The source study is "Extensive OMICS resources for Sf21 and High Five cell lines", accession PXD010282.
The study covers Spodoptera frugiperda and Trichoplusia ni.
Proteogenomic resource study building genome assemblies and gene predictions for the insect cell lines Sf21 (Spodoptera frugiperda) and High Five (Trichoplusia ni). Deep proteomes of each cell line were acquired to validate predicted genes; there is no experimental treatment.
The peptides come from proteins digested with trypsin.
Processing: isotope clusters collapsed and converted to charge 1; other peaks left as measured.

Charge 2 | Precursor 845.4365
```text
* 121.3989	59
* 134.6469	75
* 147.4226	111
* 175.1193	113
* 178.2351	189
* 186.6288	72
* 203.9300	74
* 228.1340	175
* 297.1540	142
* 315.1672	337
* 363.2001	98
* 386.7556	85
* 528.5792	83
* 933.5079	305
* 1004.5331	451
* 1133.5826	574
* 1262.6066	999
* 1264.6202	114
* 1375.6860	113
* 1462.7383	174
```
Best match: INSLEEANTILETSR [0.99]
Mods: none | Calculated monoisotopic mass: 1688.8581 Da | Bond coverage: 8 of 14 | Species: Trichoplusia ni | Measured neutral mass: 1688.858 Da
Peak assignments: 175.1193 [y1]; 363.2001 [y3]; 933.5079 [y8]; 1004.5331 [y9]; 1133.5826 [y10]; 1262.6066 [y11]; 1375.6860 [y12]; 1462.7383 [y13]; 228.1340 [b2]; 315.1672 [b3]; 297.1540 [b3-H2O]